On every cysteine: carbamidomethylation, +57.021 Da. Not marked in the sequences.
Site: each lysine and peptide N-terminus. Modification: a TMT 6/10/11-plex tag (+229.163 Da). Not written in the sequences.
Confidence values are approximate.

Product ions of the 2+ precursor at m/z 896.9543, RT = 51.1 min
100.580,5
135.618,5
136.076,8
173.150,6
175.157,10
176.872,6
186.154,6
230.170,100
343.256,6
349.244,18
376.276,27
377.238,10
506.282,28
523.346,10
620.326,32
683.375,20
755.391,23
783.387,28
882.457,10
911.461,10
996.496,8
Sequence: FENYVNNCFK (prob. 0.99)
Mods: only the fixed ones
Calculated monoisotopic mass: 1791.9020 Da
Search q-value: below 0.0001
Species: Danio rerio
Fragment annotation: y1 = 376.276, y2 = 523.346, y3 = 683.375, y5 = 911.461, b1 = 377.238, b2 = 506.282, b3 = 620.326, b4 = 783.387, b5 = 882.457, b6 = 996.496, a1 = 349.244, a4 = 755.391, immonium Y = 136.076, tag ion = 230.170

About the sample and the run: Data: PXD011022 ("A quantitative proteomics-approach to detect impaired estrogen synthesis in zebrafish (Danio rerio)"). The sample comes from Danio rerio. Experimental condition: material: testis; time: 21 days exposure. The proteins had been digested by trypsin. MS/MS acquired on Q Exactive.